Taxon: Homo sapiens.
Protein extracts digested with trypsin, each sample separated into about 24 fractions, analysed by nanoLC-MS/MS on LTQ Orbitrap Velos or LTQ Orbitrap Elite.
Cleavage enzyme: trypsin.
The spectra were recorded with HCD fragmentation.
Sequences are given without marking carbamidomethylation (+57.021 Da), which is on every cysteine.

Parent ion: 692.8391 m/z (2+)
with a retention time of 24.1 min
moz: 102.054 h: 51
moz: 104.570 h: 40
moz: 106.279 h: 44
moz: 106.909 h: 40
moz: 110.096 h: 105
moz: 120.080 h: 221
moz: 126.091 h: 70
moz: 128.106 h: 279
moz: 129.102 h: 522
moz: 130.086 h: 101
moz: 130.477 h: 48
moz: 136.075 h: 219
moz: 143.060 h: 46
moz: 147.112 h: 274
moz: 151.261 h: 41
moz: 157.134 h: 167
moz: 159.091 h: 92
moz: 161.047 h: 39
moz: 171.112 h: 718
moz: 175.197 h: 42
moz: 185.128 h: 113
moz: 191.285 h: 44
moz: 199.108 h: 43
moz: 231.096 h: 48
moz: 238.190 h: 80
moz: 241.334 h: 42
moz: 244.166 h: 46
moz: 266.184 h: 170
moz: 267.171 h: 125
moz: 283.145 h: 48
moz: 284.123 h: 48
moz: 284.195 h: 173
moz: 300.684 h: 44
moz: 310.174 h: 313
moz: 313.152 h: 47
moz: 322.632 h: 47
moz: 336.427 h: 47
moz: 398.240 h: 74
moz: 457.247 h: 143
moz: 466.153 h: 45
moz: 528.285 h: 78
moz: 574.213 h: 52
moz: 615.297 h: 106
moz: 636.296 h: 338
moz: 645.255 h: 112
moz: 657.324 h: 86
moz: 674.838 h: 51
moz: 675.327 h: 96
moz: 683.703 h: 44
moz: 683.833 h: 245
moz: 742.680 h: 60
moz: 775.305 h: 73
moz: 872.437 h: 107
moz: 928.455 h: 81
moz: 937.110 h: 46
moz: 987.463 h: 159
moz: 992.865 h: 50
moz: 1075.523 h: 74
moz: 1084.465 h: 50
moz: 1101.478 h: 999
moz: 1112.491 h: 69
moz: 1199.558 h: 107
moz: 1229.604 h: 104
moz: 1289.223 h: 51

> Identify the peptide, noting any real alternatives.
[+42.0106]-LKNDNTEAFYK (confidence 0.99)

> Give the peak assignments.
147.112 is y1 | 310.174 is y2 | 457.247 is y3 | 528.285 is y4 | 657.324 is y5 | 1101.478 is y9 | 615.297 is y10^2 | 284.195 is b2 | 398.240 is b3 | 928.455 is b8 | 1075.523 is b9 | 129.102 is y1-H2O | 130.086 is y1-NH3 | 1084.465 is y9-NH3 | 266.184 is b2-H2O | 267.171 is b2-NH3 | 128.106 is a1 | 683.833 is precursor-H2O^2 | 231.096 is internal-TE | 102.054 is imm(E) | 120.080 is imm(F) | 136.075 is imm(Y)

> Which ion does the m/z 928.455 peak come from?
Ion: b8. m/z: 928.455. Corresponds to the first 8 residues (LKNDNTEA), charge 1+.

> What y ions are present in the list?
y1, y2, y3, y4, y5, y9 and y10.

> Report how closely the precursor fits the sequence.
Theoretical m/z 692.8408; mass error -2.5 ppm.